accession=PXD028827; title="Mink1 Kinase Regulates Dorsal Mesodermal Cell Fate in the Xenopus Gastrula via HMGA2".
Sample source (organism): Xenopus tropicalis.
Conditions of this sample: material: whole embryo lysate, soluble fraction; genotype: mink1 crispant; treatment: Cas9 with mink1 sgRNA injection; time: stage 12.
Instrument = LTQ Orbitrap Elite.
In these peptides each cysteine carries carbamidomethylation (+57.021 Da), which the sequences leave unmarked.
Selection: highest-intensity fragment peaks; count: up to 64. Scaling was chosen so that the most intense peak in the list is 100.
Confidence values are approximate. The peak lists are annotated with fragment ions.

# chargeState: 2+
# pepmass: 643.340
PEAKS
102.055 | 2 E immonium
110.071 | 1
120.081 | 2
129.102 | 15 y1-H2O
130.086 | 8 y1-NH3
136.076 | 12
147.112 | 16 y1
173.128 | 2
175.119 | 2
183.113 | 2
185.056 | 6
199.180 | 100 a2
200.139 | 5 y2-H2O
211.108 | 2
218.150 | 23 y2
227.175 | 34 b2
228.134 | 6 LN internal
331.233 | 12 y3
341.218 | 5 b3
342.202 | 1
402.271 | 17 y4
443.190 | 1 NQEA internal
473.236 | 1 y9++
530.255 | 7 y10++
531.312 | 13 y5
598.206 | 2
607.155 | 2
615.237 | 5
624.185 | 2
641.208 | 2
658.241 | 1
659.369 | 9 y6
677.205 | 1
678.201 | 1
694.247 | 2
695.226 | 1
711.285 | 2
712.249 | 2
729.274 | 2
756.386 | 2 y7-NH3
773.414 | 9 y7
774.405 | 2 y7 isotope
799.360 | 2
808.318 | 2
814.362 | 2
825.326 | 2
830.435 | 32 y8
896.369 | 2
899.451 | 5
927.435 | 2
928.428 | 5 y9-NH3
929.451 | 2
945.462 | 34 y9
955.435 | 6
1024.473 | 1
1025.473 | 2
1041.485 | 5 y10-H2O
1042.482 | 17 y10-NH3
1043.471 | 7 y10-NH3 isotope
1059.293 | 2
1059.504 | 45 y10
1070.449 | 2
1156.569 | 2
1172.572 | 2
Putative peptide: LLNN(+0.98)GNQEALAK (99%)
Formula: C54H92N16O20 | Calculated monoisotopic mass: 1284.6674 Da | Intensity explained: 83%